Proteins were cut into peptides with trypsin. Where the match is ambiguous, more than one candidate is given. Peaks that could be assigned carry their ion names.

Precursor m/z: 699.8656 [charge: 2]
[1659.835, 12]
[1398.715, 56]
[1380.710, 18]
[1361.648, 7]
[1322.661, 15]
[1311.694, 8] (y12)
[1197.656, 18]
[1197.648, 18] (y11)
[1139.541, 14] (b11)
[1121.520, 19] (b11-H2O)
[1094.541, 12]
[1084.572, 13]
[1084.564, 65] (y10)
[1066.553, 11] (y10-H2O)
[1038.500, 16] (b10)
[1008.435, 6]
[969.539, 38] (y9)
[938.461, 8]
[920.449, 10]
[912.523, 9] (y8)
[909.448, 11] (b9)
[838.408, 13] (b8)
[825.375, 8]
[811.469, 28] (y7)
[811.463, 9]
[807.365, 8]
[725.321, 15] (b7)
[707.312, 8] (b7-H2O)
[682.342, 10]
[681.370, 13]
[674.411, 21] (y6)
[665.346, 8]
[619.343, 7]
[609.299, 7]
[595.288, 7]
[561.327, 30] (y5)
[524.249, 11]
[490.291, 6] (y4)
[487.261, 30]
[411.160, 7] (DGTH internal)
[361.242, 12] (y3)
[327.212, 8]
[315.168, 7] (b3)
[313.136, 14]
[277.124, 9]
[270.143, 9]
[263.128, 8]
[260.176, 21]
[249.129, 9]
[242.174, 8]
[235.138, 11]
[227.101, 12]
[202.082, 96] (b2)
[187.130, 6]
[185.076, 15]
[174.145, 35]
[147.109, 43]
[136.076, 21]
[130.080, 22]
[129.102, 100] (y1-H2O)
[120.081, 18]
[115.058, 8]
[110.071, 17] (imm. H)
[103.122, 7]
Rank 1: SNIDGTHIAETLK
Est. probability: 50%
Runners-up: SNIDGTHLAETLK (prob. 50%)
Precursor neutral mass: 1397.717 Da